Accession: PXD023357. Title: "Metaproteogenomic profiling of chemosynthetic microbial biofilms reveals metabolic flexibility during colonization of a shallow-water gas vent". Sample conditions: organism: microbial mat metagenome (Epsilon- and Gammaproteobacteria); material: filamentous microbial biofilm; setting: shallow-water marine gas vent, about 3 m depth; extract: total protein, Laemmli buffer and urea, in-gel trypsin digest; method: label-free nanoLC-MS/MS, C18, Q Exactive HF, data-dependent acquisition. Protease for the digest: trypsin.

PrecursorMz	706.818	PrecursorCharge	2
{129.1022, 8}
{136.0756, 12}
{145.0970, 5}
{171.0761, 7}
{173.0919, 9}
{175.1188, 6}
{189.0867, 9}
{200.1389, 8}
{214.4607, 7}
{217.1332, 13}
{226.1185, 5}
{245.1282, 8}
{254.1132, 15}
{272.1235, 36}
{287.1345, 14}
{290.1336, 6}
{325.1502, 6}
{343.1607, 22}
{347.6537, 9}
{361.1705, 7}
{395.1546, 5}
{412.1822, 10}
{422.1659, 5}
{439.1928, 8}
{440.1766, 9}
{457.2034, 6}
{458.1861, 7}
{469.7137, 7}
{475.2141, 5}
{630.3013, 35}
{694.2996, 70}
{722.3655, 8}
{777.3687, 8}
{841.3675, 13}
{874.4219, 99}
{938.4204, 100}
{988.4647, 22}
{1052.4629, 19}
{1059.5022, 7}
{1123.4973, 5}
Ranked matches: {"STTANPFPSM(+15.99)MGR": "50%", "STTANPFPSMM(+15.99)GR": "50%"}
Same sequence; the site is what is uncertain.
Annotated peaks (top candidate): y1+ at 175.1188; y6+ at 694.2996; y6++ at 347.6537; y7+ at 841.3675; y8+ at 938.4204; y8++ at 469.7137; y9+ at 1052.4629; y10+ at 1123.4973; b2+ at 189.0867; b3+ at 290.1336; b4+ at 361.1705; b5+ at 475.2141; y6-CH4SO+ at 630.3013; y7-CH4SO+ at 777.3687; y7-H2O++ at 412.1822; y8-CH4SO+ at 874.4219; y9-CH4SO+ at 988.4647; y10-CH4SO+ at 1059.5022; b2-H2O+ at 171.0761; b3-H2O+ at 272.1235; b4-H2O+ at 343.1607; b5-H2O+ at 457.2034; b5-NH3+ at 458.1861; TA-CO internal at 145.0970; TA internal at 173.0919; PF-CO internal at 217.1332; PF internal at 245.1282; TAN internal at 287.1345